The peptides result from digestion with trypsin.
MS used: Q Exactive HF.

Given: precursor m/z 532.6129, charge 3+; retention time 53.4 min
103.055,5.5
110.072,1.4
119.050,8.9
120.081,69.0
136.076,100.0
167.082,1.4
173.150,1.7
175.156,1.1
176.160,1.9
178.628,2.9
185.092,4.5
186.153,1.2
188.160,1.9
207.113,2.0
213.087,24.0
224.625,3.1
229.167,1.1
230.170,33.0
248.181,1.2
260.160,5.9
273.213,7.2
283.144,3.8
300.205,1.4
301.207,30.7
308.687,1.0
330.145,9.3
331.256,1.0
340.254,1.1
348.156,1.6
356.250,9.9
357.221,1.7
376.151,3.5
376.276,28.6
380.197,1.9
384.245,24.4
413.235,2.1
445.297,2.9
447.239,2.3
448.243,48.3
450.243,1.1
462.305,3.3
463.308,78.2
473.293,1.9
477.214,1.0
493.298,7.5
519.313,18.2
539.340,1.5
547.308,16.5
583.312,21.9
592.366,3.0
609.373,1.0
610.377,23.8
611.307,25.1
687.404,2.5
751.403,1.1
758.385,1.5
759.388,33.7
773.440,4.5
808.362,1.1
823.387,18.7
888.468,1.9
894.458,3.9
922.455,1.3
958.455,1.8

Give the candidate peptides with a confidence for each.
[TMT6plex]-AM[Oxidation]YPDYFSK[TMT6plex], probability 99%

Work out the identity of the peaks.
  376.28 y1
  463.31 y2
  610.38 y3
  773.44 y4
  888.47 y5
  301.21 b1
  448.24 b2
  611.31 b3
  823.39 b5
  445.30 y2-H2O
  592.37 y3-H2O
  384.25 b2-CH4SO
  547.31 b3-CH4SO
  759.39 b5-CH4SO
  922.46 b6-CH4SO
  273.21 a1
  583.31 a3
  185.09 PD-CO internal
  213.09 PD internal
  376.15 YPD internal
  120.08 Imm-F
  136.08 Imm-Y
  230.17 cleaved tag

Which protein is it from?
NADH dehydrogenase [ubiquinone] 1 beta subcomplex subunit 9 (Ndufb9, Q9CQJ8), residues 113 to 121.

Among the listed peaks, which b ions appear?
b1, b2, b3 and b5.

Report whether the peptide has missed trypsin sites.
No site was missed.